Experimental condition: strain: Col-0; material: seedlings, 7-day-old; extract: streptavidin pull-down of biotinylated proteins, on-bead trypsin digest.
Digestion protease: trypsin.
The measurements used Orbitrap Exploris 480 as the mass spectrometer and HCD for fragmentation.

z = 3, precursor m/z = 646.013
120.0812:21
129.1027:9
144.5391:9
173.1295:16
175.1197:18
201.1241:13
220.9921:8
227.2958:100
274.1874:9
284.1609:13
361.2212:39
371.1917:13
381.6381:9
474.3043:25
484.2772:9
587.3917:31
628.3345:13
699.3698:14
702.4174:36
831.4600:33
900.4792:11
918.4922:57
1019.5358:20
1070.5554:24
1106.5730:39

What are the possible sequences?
{"LSTSIASGISTSEDLLSVR": "99%"}

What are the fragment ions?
{"y8+": 918.4922, "y10+": 1106.5730, "y3+": 361.2212, "y6+": 702.4174, "y7+": 831.4600, "y5+": 587.3917, "y4+": 474.3043, "y9+": 1019.5358, "y1+": 175.1197, "a2+": 173.1295, "b8-H2O+": 699.3698, "b2+": 201.1241, "b3-H2O+": 284.1609, "b4-H2O+": 371.1917, "y8-H2O+": 900.4792, "b5-H2O+": 484.2772, "y2+": 274.1874}

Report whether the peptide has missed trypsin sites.
Missed cleavages: none.